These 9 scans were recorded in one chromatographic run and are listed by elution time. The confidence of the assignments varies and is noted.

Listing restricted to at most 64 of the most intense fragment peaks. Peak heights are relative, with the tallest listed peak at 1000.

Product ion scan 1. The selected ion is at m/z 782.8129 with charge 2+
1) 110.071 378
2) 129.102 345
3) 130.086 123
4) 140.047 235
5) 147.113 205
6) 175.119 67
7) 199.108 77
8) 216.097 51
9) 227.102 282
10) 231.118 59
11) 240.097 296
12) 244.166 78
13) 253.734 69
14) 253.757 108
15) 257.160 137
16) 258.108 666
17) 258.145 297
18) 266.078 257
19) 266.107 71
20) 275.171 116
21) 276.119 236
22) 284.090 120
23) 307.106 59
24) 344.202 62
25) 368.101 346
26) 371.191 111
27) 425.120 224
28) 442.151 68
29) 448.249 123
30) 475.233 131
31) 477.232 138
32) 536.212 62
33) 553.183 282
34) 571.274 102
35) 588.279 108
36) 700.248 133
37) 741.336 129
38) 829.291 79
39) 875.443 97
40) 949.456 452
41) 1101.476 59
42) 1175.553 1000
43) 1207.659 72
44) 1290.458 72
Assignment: C(+39.99)SHGQFEC(+57.02)VSDQK
Reliability: 70%
Explained peaks:
110.071 immonium H
129.102 y1-H2O
130.086 y1-NH3
147.113 y1
257.160 y2-H2O
258.145 y2-NH3
275.171 y2
368.101 b3
425.120 b4
477.232 y4
536.212 internal FEC(+57.02)V
553.183 b5
700.248 b6
829.291 b7
1290.458 b11

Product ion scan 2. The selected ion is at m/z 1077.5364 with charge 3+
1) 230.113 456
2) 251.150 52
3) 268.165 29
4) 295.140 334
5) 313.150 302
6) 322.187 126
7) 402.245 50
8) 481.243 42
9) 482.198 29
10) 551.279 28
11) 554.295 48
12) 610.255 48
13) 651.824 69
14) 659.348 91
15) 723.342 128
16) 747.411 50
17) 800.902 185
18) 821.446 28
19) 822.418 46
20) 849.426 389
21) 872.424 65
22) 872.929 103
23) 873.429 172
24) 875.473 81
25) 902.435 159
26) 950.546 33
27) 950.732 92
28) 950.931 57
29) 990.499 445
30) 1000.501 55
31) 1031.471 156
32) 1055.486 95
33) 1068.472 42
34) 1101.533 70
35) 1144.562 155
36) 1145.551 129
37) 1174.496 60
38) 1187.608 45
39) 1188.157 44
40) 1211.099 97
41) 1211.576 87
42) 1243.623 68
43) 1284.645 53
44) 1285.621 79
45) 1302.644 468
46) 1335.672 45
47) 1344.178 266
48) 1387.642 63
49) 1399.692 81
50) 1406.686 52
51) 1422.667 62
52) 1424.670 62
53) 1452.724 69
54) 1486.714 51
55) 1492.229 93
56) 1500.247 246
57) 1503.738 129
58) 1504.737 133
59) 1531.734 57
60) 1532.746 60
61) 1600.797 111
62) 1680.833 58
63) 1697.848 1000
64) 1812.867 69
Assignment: TQPSQPAVLQTHQDPPPYVIENEQENLR selected as M+2
Reliability: 90%
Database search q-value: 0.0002 | Order not fixed by the main ion series: T1-Q2, P3-Q5, P6-Q13, N22-E23, Q24-E25, N26-R28
Explained peaks:
230.113 b2
268.165 internal PAV
295.140 internal QPS-H2O
313.150 internal QPS
402.245 y3
481.243 internal PSQPA
482.198 internal THQD
554.295 internal PPPYV
659.348 y5
800.902 y13²⁺
849.426 y14²⁺
902.435 y7
1000.501 y26³⁺
1031.471 y8
1144.562 y9
1145.551 y19-NH3²⁺
1243.623 y10
1285.621 b23²⁺
1335.672 y23-NH3²⁺
1344.178 y23²⁺
1399.692 b13-NH3
1406.686 y11
1486.714 y12-NH3
1500.247 y26²⁺
1503.738 y12
1504.737 y12 isotope
1531.734 b14
1532.746 b14 isotope
1600.797 y13
1680.833 y14-NH3
1697.848 y14
1812.867 y15

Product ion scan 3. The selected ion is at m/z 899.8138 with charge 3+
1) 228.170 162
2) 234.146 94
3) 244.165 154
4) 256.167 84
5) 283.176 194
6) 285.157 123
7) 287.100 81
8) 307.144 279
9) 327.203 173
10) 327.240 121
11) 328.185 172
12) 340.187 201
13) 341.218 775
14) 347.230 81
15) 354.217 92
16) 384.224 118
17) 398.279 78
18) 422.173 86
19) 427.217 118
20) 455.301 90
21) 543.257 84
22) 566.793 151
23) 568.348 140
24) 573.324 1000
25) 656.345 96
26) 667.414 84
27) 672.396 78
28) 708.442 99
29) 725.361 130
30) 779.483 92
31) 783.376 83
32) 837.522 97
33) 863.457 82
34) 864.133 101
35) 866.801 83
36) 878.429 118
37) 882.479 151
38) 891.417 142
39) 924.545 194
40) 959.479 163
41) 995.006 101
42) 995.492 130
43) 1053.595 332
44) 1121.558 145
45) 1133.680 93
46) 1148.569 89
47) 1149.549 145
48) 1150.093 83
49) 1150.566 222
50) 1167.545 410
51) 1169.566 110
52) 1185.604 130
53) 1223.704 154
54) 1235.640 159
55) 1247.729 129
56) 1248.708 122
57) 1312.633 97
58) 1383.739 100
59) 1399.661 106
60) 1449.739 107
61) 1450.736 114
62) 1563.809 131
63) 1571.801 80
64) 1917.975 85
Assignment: VKVAGPGVAPTGVNPGKPTWFTIDC(+57.02)K selected as M+1
Reliability: 90%
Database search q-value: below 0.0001 | Order not fixed by the main ion series: V1-K2, P6-V8, P10-V13, P15-K17, P18-W20, F21-I23, C25-K26
Explained peaks:
228.170 b2
283.176 internal PGK
307.144 y2
327.203 internal KPT
327.240 b3
384.224 internal GKPT
398.279 b4
422.173 y3
455.301 b5
708.442 b8
725.361 y12²⁺
779.483 b9
783.376 y6
959.479 y17²⁺
995.006 y18²⁺
1121.558 y21²⁺
1133.680 b13
1149.549 y9-H2O
1150.093 y22²⁺
1167.545 y9
1185.604 y23²⁺
1247.729 b14
1449.739 y12
1450.736 y12 isotope
1917.975 y17

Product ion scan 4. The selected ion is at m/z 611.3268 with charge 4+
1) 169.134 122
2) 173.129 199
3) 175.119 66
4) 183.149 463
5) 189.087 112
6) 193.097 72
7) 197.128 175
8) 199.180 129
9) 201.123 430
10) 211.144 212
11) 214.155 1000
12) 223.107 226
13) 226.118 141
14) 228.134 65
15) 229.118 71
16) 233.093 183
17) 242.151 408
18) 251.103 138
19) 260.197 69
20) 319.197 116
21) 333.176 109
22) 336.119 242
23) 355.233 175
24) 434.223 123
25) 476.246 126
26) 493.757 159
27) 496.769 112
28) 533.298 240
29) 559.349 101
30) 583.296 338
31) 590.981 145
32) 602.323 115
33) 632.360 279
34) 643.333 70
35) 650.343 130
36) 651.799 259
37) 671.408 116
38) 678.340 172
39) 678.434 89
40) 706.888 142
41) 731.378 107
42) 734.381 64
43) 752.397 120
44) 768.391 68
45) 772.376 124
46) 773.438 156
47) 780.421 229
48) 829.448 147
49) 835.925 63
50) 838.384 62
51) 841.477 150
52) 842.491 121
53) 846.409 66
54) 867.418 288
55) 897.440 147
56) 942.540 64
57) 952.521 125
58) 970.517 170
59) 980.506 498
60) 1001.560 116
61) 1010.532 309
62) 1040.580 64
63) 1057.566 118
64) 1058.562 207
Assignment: QILLGTFDQEIHTSPQVVDTAK selected as M+2
Reliability: 80%
Explained peaks:
201.123 y2-NH3
214.155 a2
242.151 b2
319.197 y3
355.233 b3
434.223 y4
533.298 y5
583.296 y11-NH3²⁺
632.360 y6
768.391 y14-NH3²⁺

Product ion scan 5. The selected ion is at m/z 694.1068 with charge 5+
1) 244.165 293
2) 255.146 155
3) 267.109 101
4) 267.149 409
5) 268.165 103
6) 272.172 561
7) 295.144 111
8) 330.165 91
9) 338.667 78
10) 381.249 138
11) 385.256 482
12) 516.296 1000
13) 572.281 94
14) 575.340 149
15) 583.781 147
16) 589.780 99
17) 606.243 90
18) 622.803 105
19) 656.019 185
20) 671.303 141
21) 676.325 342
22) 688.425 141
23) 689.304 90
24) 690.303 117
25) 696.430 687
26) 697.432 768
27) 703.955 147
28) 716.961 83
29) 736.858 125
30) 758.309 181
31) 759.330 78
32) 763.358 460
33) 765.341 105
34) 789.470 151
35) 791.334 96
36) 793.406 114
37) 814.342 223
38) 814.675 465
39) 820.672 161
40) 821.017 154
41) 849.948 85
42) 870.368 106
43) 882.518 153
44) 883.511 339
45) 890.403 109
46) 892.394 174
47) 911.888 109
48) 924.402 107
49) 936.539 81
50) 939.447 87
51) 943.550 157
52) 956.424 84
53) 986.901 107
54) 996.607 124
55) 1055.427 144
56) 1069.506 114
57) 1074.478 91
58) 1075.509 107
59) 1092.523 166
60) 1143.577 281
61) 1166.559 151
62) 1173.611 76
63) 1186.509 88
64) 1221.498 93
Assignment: FFDNYC(+57.02)HFYIHESPDHYVSLESC(+57.02)MLPR selected as M+3
Reliability: 90%
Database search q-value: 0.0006 | Order not fixed by the main ion series: D3-D15, S19-L20, P26-R27
Explained peaks:
255.146 y2-NH3
267.149 a2
272.172 y2
295.144 b2
330.165 internal SLE
338.667 y5²⁺
385.256 y3
516.296 y4
676.325 y5
703.955 b16³⁺
758.309 b17³⁺
763.358 y6
791.334 b18³⁺
892.394 y7
986.901 b15²⁺
1055.427 b16²⁺
1092.523 y9
1221.498 b19-NH3²⁺

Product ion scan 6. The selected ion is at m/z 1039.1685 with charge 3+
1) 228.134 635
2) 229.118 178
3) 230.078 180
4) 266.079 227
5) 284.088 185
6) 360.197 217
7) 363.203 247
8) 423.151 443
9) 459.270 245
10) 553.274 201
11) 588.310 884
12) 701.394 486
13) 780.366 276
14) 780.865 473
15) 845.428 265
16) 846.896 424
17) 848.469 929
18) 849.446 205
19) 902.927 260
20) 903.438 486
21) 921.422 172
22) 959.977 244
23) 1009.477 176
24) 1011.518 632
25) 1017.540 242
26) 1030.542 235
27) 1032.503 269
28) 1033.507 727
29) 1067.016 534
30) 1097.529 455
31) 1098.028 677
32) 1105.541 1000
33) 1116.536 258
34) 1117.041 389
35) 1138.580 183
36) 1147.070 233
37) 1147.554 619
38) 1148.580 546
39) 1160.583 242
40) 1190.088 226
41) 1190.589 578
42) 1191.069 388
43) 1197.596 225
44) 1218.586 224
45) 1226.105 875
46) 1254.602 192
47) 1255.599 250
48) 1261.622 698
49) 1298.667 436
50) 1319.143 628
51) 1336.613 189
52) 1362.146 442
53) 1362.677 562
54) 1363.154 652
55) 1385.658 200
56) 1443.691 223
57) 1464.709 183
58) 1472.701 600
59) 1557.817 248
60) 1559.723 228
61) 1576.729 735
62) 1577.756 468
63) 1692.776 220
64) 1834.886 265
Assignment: AVGYSNAGTVEFLLDQEGNHYFIEVNAR selected as M+2
Reliability: 60%
Lower-ranked matches: AVGYSN(+0.98)AGTVEFLLDQEGNHYFIEVNAR selected as M+1, 35%
Deamidation and a 13C precursor both add about 1 Da.
Explained peaks (top candidate):
228.134 b3
229.118 internal VE
360.197 y3
459.270 y4
588.310 y5
701.394 y6
780.366 y13-NH3²⁺
780.865 y13-NH3²⁺ isotope
848.469 y7
902.927 y15²⁺
903.438 b10-NH3
1011.518 y8
1032.503 prec-H2O³⁺
1097.529 y18²⁺
1098.028 y18²⁺ isotope
1147.070 y19²⁺
1148.580 y9
1197.596 y20²⁺
1226.105 y21²⁺
1254.602 b23-H2O²⁺
1261.622 y22²⁺
1362.146 y24²⁺
1443.691 y25²⁺
1559.723 y13-NH3
1576.729 y13

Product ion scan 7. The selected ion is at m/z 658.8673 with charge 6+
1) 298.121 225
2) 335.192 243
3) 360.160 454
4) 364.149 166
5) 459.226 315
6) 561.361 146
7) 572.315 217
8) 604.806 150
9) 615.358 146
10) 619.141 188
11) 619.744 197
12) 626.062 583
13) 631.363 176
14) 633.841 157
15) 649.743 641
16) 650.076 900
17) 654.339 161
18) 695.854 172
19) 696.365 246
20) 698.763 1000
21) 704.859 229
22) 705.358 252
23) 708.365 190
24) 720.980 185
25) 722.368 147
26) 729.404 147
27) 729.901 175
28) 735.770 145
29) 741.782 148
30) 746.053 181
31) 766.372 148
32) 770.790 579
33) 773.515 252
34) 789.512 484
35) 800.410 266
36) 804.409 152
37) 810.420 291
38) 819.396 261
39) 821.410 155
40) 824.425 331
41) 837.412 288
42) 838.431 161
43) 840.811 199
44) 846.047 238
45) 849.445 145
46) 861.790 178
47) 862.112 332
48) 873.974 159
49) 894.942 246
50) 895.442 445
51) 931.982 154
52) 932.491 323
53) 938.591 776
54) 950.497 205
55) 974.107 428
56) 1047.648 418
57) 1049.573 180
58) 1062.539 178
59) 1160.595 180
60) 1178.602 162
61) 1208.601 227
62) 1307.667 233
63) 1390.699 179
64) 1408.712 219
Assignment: MVEVLAEEAHVVTPMSEFAGQIHAIVKQKLVLLSTK selected as M+2
Reliability: 90%
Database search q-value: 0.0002 | Order not fixed by the main ion series: M1-E3, A6-V11, P14-M15, G20-Q21, A24-K29, L30-V31, S34-K36
Explained peaks:
335.192 y3
360.160 b3
364.149 internal SEF
459.226 b4
561.361 y5
572.315 b5
604.806 b11²⁺
626.062 y17³⁺
649.743 y18³⁺
650.076 y18³⁺ isotope
654.339 b12²⁺
695.854 b13-H2O²⁺
698.763 y19³⁺
704.859 b13²⁺
705.358 b13²⁺ isotope
720.980 y13²⁺
741.782 y20³⁺
770.790 y21³⁺
773.515 y7
789.512 y14²⁺
846.047 y15²⁺
938.591 y17²⁺
974.107 y18²⁺
1047.648 y19²⁺
1208.601 b11
1307.667 b12
1390.699 b13-H2O
1408.712 b13

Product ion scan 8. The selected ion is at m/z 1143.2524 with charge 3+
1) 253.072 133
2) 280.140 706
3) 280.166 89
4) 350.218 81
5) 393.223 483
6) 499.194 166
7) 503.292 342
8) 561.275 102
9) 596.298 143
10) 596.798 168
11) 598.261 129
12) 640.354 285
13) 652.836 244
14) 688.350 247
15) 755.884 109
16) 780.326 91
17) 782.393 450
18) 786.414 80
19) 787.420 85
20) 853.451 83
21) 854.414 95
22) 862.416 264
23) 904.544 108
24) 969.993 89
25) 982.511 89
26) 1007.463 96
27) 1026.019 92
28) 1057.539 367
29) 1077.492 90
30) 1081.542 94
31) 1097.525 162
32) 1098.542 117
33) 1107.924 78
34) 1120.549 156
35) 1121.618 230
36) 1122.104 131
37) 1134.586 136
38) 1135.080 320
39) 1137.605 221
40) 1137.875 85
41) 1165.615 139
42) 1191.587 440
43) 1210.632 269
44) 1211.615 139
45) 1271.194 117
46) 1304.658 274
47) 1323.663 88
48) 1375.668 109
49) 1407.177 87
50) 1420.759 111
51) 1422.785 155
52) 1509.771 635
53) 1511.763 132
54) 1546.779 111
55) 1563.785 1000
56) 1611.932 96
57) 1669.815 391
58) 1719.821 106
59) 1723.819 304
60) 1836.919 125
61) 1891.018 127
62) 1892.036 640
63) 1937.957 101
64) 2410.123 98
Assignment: KNDQMYNLLAIALTLC(+57.02)PQQLDENVHSQLR selected as M+2
Reliability: 99%
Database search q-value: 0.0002 | Order not fixed by the main ion series: K1-Y6, N7-L8, P17-Q19, N23-V24, S26-R29
Explained peaks:
503.292 y4
596.298 b10²⁺
596.798 y10-H2O²⁺
640.354 y5
652.836 b11²⁺
688.350 b12²⁺
780.326 b6
782.393 y13²⁺
786.414 b14-H2O²⁺
853.451 y7
862.416 y14²⁺
982.511 y8
1007.463 b8
1026.019 y17²⁺
1097.525 y9
1120.549 b9
1191.587 b10
1210.632 y10
1304.658 b11
1546.779 y13-NH3
1563.785 y13
1723.819 y14
1836.919 y15
1937.957 y16

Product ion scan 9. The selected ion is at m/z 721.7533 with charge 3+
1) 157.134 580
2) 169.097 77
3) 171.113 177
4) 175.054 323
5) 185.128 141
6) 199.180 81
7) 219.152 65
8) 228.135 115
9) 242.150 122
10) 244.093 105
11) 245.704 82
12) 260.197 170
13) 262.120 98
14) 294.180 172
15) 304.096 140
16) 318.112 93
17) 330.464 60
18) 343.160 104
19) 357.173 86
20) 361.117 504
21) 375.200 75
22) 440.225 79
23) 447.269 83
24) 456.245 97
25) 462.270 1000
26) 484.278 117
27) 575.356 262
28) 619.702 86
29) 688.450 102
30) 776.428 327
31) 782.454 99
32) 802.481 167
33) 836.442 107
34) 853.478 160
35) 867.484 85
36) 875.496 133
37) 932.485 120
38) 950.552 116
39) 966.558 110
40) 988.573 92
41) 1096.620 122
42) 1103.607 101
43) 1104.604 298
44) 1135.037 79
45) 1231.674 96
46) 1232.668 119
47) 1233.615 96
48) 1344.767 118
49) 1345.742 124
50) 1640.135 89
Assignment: VAALEVQAALVFFNILPAFK selected as M+2
Reliability: 99%
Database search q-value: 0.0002 | Order not fixed by the main ion series: V1-A2, L4-E5, V6-A9, N14-I15, P17-A18, F19-K20
Explained peaks:
171.113 b2
242.150 b3
294.180 y2
375.200 internal FNI
462.270 y4
484.278 b5
575.356 y5
802.481 y7
836.442 b9-NH3
853.478 b9
966.558 b10
1096.620 y9

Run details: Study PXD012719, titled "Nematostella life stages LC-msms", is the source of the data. This sample is of Nematostella vectensis origin. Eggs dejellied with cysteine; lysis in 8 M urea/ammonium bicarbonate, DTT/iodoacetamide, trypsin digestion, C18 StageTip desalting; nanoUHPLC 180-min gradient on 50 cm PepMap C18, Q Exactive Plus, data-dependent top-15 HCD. The digest was prepared with trypsin. Note that fragmentation was by HCD.